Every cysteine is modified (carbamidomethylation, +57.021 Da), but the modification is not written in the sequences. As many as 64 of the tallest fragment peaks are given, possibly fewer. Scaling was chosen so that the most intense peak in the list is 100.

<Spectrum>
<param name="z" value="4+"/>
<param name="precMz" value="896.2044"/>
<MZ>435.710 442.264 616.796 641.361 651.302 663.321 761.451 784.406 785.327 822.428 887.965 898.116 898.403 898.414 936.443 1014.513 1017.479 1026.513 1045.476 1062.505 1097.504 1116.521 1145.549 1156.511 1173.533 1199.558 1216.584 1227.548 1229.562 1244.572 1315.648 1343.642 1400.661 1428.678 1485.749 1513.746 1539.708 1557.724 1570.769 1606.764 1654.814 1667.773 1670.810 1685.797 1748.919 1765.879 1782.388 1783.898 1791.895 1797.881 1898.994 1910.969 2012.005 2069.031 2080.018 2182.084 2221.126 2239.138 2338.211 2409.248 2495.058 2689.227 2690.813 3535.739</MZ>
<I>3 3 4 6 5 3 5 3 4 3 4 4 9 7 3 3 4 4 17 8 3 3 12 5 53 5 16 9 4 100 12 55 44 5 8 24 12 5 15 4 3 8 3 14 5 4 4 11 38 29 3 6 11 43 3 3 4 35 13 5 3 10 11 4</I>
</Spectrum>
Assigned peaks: y7 (822.428); y11 (1216.584); y13 +PD (1428.678); y16 +LQQ (1797.881); y17 +L (1910.969); y18 +T (2012.005); y19 +G (2069.031); y21 +GI (2239.138); y22 +V (2338.211); y23 +A (2409.248); b7 (785.327); b8 +L (898.414); b9 +F (1045.476); b10 +Q (1173.533); b11 +A (1244.572); b12 +V (1343.642); b13 +G (1400.661); b14 +I (1513.746); b15 +G (1570.769); y11-NH3 (1199.558); y14-NH3 (1539.708); y15-NH3 (1667.773); y19-NH3++ (1026.513); y21-H2O (2221.126); b10-NH3 (1156.511); b11-NH3 (1227.548); b12-H2O++ (663.321); a9 (1017.479); a10 (1145.549); a12 (1315.648); a14 (1485.749)
Best hit: KMEHDGSLFQAVGIGTLLQQPDDHAATTSLSWK
Confidence in the match: probable, 90%
PTMs: none; Molecular formula: C157H245N43O51S; Error: +7.4 ppm; Intensity explained: 74%; Bonds covered: 14 of 32; Protein's organism: Homo sapiens; Precursor neutral mass: 3580.788 Da; Stretches of unproven order: K1-S7, L18-Q20, P21-D22, D23-A26, T27-K33

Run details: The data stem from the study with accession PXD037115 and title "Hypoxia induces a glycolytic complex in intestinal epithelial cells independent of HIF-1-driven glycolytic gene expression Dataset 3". The sample is from Homo sapiens. Experimental condition: strain: Caco-2; material: cells. Protein cleavage by trypsin. Recorded on Q Exactive. Note that fragments of known charge are reported as if singly charged.